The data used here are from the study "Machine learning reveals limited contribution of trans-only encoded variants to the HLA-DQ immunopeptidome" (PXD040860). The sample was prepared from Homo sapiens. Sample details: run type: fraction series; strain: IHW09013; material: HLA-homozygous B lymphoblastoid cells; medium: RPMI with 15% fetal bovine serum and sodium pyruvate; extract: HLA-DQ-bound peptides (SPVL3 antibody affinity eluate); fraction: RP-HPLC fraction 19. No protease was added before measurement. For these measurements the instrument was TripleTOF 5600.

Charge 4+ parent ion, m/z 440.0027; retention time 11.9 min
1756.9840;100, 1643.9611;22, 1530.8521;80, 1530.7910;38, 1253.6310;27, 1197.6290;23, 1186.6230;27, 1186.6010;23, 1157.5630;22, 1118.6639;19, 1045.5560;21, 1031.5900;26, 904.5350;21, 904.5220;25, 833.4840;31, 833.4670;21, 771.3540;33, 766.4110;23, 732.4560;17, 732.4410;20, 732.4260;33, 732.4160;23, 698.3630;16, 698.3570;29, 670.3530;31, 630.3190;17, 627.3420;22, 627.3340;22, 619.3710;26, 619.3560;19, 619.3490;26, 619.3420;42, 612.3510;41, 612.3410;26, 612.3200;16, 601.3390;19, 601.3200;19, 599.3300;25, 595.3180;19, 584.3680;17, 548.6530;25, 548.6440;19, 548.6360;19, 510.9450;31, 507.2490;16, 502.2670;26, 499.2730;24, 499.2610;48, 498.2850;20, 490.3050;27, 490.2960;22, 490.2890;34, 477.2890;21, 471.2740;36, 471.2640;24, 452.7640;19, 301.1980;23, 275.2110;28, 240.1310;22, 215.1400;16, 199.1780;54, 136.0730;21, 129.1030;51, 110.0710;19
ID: LIDRNIQATLESQKK
Est. probability: 90%
PTMs: none
Elemental formula: C75H133N23O25
Monoisotopic mass: 1755.9843 Da
Precursor mass error: -1.5 ppm
Matched intensity: 39%
Cleavages seen: 10 of 14
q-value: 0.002
From protein: Tumor necrosis factor alpha-induced protein 3 (TNFAIP3, P21580)
Location: 68-82
Observed mass: 1755.982 Da
Order taken from the database: D3-R4, I6-Q7, S12-Q13
Fragment annotation:
- y2, 275.2110
- y4, 490.2960
- y5, 619.3420
- y6, 732.4260
- y7, 833.4670
- y8, 904.5220
- y8++, 452.7640
- y13, 1530.8521
- y13+++, 510.9450
- y14, 1643.9611
- y14+++, 548.6440
- b4, 498.2850
- b5, 612.3510
- y1-H2O, 129.1030
- y5-H2O, 601.3390
- b5-NH3, 595.3180
- a2, 199.1780
- prec, 1756.9840
- internal-IDRN, 499.2610